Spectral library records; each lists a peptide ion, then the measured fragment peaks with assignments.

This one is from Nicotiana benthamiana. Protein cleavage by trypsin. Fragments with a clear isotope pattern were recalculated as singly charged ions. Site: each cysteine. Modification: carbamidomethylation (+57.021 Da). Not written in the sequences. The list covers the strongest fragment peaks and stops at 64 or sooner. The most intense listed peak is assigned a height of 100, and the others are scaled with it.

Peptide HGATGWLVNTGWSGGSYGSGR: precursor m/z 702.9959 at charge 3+
110.07, 8% (Imm-H)
120.08, 5%
129.10, 5%
130.07, 28%
132.08, 4%
136.08, 9% (Imm-Y)
147.11, 4%
159.09, 60% (Imm-W)
175.12, 6% (y1)
185.16, 3%
187.09, 4%
188.10, 3% (internal NT-CO)
195.09, 5% (b2)
198.09, 6% (internal NT-H2O)
199.18, 4%
200.14, 4%
202.08, 3% (internal SGG)
214.12, 6% (internal VN)
216.10, 13% (internal NT)
216.11, 4% (internal GW-CO)
228.13, 5%
230.08, 3%
232.14, 3% (y2)
244.11, 6% (internal GW)
255.11, 4% (internal NTG-H2O)
256.09, 4%
266.12, 3% (b3)
273.12, 3% (internal NTG)
319.17, 3% (y3)
343.16, 3%
345.16, 3% (internal TGW)
367.17, 3% (b4)
376.19, 16% (y4)
424.19, 4% (b5)
538.77, 3% (b11-H2O++)
539.26, 14% (y5)
582.28, 4% (a6)
610.27, 35% (b6)
626.29, 10% (y6)
683.31, 21% (y7)
695.36, 11% (a7)
705.35, 4% (b7-H2O)
723.36, 64% (b7)
740.33, 73% (y8)
794.43, 6% (a8)
809.35, 6% (y9-H2O)
822.43, 48% (b8)
827.36, 100% (y9)
899.49, 7%
936.47, 17% (b9)
1013.44, 27% (y10)
1019.51, 6% (b10-H2O)
1037.52, 11% (b10)
1052.45, 3% (y11-H2O)
1070.47, 33% (y11)
1076.52, 9% (b11-H2O)
1094.54, 26% (b11)
1153.50, 3% (y12-H2O)
1171.51, 11% (y12)
1234.61, 3%
1267.54, 3% (y13-H2O)
1268.54, 4% (y13-NH3)
1280.62, 4% (b12)
1285.56, 14% (y13)
Confidence: almost certain

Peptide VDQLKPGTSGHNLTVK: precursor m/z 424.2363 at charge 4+
101.07, 9% (Imm-Q)
110.07, 17% (Imm-H)
120.08, 25%
129.07, 3%
129.10, 100% (y1-H2O)
130.09, 29% (y1-NH3)
131.08, 3%
133.06, 19%
136.08, 20%
141.10, 3%
143.12, 4%
147.11, 43% (y1)
155.08, 6%
159.08, 3%
169.10, 21%
171.08, 3%
171.15, 3%
173.13, 4%
175.12, 10%
187.11, 22% (a2)
196.14, 4%
197.13, 4%
201.12, 6%
213.98, 3%
213.99, 13%
214.16, 4%
215.10, 13% (b2)
224.14, 4%
226.08, 5%
227.07, 10%
242.19, 9%
244.09, 42%
246.18, 8% (y2)
277.12, 4%
311.17, 5%
343.16, 9% (b3)
347.23, 6% (y3)
356.21, 3% (y6++)
357.18, 9% (internal DQL)
360.16, 8%
360.20, 4%
388.20, 5%
406.14, 5%
460.31, 5% (y4)
523.26, 12%
540.31, 5%
574.36, 13% (y5)
619.30, 3%
638.27, 4%
688.38, 4%
711.41, 4% (y6)
751.36, 3%
768.44, 8% (y7)
847.41, 6%
855.47, 9% (y8)
946.47, 3%
956.52, 4% (y9)
964.48, 3%
1013.54, 6% (y10)
1092.58, 15% (y11-H2O)
1110.59, 47% (y11)
1199.62, 4%
1238.68, 8% (y12)
1331.67, 4%
Confidence: almost certain

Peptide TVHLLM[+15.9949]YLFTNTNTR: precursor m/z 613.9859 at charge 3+
102.06, 3%
102.26, 3%
106.50, 3%
106.87, 3%
110.07, 8% (Imm-H)
111.38, 3%
116.47, 3%
117.31, 3%
120.08, 57% (Imm-F)
121.59, 3%
129.10, 8%
130.07, 5%
130.09, 6%
136.08, 46% (Imm-Y)
147.11, 7%
159.09, 5%
166.84, 3%
172.04, 3%
173.13, 5% (a2)
175.12, 13% (y1)
187.14, 4%
197.13, 3%
216.10, 4% (internal TN)
221.13, 7% (internal FT-CO)
226.61, 3%
230.70, 3%
242.15, 6%
249.12, 5% (internal FT)
261.16, 3% (internal LF)
265.52, 3%
304.14, 3%
307.48, 3%
330.63, 3%
338.18, 8% (b3)
346.19, 3%
350.77, 3%
359.45, 3%
369.19, 3%
390.21, 5% (y3)
451.27, 4% (b4)
487.90, 3%
491.26, 9% (y4)
532.60, 3%
551.26, 6%
564.35, 8% (b5)
588.28, 9% (y5-NH3)
605.30, 22% (y5)
703.03, 7%
703.06, 5%
706.35, 63% (y6)
708.50, 3%
711.39, 28% (b6)
835.41, 18% (y7-H2O)
841.05, 3%
853.42, 100% (y7)
869.18, 3%
874.45, 39% (b7)
886.49, 3%
987.53, 8% (b8)
1701.43, 4%
Confidence: almost certain

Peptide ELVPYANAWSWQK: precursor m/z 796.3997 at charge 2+
101.07, 5% (Imm-Q)
102.06, 4% (a1)
110.07, 4%
120.08, 12%
129.10, 11% (y1-H2O)
130.07, 10%
130.09, 7% (y1-NH3)
133.08, 4%
136.08, 19% (Imm-Y)
141.10, 2%
147.11, 14% (y1)
157.10, 3%
159.09, 11% (Imm-W)
169.10, 3%
169.13, 3% (internal VP-CO)
170.06, 2%
173.13, 4%
175.12, 6%
185.09, 2%
185.16, 3%
197.13, 8% (internal VP)
198.09, 3%
199.18, 3%
201.12, 4%
211.14, 3%
212.10, 3%
214.68, 6%
215.14, 42% (a2)
225.12, 11% (b2-H2O)
227.10, 3%
228.13, 7%
229.12, 2%
230.11, 3%
233.13, 21% (internal PY-CO)
243.13, 74% (b2)
258.14, 5% (y2-NH3)
261.12, 15% (internal PY)
275.17, 5% (y2)
296.20, 3%
298.15, 3%
314.15, 4%
324.19, 3% (b3-H2O)
331.18, 5%
332.16, 8% (internal PYA)
342.20, 4% (b3)
408.22, 2%
446.20, 5% (internal PYAN)
461.25, 4% (y3)
517.24, 6% (internal PYANA)
548.28, 14% (y4)
560.28, 5%
659.35, 2%
703.32, 3% (internal PYANAW)
734.36, 12% (y5)
772.34, 2%
805.40, 9% (y6)
919.44, 14% (y7)
990.48, 25% (y8)
1021.53, 3%
1104.49, 2%
1153.54, 14% (y9)
1250.60, 100% (y10)
1349.66, 3% (y11)
2080.08, 2%
Confidence: almost certain

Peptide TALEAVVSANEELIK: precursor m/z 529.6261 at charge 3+
100.08, 19%
101.07, 10%
102.06, 9% (Imm-E)
120.08, 41%
123.08, 32%
127.09, 9%
129.10, 24% (y1-H2O)
130.07, 22%
130.09, 23% (y1-NH3)
131.08, 18%
136.08, 21%
145.10, 62% (a2)
147.11, 48% (y1)
155.11, 9%
159.08, 11%
159.09, 17%
171.11, 21%
172.99, 12%
173.09, 54% (b2)
175.12, 14%
183.15, 8%
199.11, 14%
213.12, 26%
215.14, 9%
226.03, 12%
228.01, 9%
229.12, 8%
230.02, 14%
242.02, 10%
243.13, 15%
252.05, 11%
254.03, 12%
261.08, 20%
266.06, 20%
268.04, 9%
282.06, 14%
299.06, 17%
314.17, 26% (internal ALE)
373.14, 12% (internal NEE)
373.28, 13% (y3)
393.25, 9%
415.22, 9% (b4)
450.21, 8%
454.23, 11%
458.26, 8% (a5)
468.25, 14% (b5-H2O)
486.22, 12% (internal NEEL)
486.26, 36% (b5)
502.32, 8% (y4)
567.31, 17% (b6-H2O)
570.32, 11%
585.32, 37% (b6)
631.37, 14% (y5)
640.31, 13%
687.39, 33%
717.39, 20%
745.41, 52% (y6)
788.43, 37%
798.42, 11%
816.45, 30% (y7)
830.48, 13%
885.49, 100%
903.48, 79% (y8)
1002.55, 14% (y9)
Confidence: almost certain